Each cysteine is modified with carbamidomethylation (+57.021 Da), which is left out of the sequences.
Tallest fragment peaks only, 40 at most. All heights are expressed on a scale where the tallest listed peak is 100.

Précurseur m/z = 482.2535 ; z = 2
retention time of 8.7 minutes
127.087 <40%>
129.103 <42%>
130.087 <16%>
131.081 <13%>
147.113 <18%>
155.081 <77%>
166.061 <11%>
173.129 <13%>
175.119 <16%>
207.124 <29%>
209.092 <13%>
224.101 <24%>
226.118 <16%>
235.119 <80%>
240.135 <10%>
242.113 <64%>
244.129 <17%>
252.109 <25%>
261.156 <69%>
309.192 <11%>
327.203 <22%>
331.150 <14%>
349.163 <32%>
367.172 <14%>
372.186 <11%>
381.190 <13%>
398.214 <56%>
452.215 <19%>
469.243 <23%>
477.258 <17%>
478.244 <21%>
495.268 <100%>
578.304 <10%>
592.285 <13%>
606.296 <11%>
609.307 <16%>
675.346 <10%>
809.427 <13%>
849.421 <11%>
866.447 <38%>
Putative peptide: PGSINPHNK [high, 99%]
PTMs: none
Molecular formula: C41H66N14O13
Precursor error: -1.0 ppm
Matched intensity: 83%
Backbone bonds with an ion: 8 of 8
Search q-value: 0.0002
Organism: Proteus mirabilis
Precursor neutral mass: 962.492 Da
Residues the ladder does not order: none
What each peak is:
127.087 <40%> a2
129.103 <42%> y1-H2O
130.087 <16%> y1-NH3
131.081 <13%> n/a
147.113 <18%> y1
155.081 <77%> b2
166.061 <11%> n/a
173.129 <13%> n/a
175.119 <16%> n/a
207.124 <29%> internal PH-CO
209.092 <13%> n/a
224.101 <24%> b3-H2O
226.118 <16%> n/a
235.119 <80%> internal PH
240.135 <10%> n/a
242.113 <64%> b3
244.129 <17%> y2-NH3
252.109 <25%> internal HN
261.156 <69%> y2
309.192 <11%> n/a
327.203 <22%> n/a
331.150 <14%> n/a
349.163 <32%> internal NPH
367.172 <14%> n/a
372.186 <11%> internal GSIN
381.190 <13%> y3-NH3
398.214 <56%> y3
452.215 <19%> b5-NH3
469.243 <23%> b5
477.258 <17%> y4-H2O
478.244 <21%> y4-NH3
495.268 <100%> y4
578.304 <10%> n/a
592.285 <13%> y5-NH3
606.296 <11%> n/a
609.307 <16%> y5
675.346 <10%> n/a
809.427 <13%> y7
849.421 <11%> y8-NH3
866.447 <38%> y8

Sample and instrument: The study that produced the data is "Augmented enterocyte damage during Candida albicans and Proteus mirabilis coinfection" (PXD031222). Organisms in this study: Candida albicans and Proteus mirabilis HI4320. Conditions of this sample: strain: HI4320; medium: KBM cell culture medium; treatment: none (unconditioned medium); time: 5 h. Protein digestion was performed with trypsin. For these measurements the instrument was Q Exactive HF.